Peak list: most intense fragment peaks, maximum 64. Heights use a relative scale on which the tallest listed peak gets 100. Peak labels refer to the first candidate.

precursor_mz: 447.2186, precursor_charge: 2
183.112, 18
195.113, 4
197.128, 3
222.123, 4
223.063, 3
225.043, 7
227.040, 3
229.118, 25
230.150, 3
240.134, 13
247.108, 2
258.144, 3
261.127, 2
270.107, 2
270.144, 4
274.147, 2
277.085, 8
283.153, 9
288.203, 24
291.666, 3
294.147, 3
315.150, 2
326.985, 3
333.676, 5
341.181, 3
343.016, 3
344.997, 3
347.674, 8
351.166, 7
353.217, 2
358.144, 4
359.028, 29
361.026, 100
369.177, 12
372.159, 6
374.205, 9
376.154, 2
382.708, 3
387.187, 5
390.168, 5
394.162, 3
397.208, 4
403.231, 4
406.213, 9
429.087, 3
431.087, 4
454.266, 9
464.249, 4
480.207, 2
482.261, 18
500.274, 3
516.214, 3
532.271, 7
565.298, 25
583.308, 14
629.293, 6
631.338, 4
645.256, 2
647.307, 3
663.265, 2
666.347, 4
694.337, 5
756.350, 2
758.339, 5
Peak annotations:
y3 +M(+15.99)EV 394.162
b2 +EK 258.144
b3 +E 387.187
b4 +I 500.274
b5 +M(+15.99) 647.307
y2-H2O 229.118
y3-H2O 376.154
b2-H2O 240.134
b3-H2O 369.177
b4-H2O 482.261
b5-CH4SO 583.308
b5-H2O 629.293
b5-H2O++ 315.150
b6-H2O 758.339
a2 230.150
internal-EIM(+15.99)-H2O 372.159
internal-EIM(+15.99) 390.168
Likeliest peptide: EKEIM(+15.99)EV
Estimated confidence: 99%
Molecular formula: C37H64N8O15S
Monoisotopic mass: 892.4212 Da
Error: +1.6 ppm
Matched intensity: 26%
Bonds covered: 4 of 6
Protein match: Ribosome-recycling factor (frr, Q8KC49)
Location: 180-186
Taxon: Chlorobaculum tepidum
Measured neutral mass: 892.423 Da
Residues whose order the peaks leave open: E1-K2, E6-V7

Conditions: Sample source (organism): Chlorobaculum tepidum TLS. Recorded for this sample: material: whole cell lysate; time: 40 hours post incubation. Proteins were subjected to digestion with trypsin. The technique used to fragment the peptides was HCD.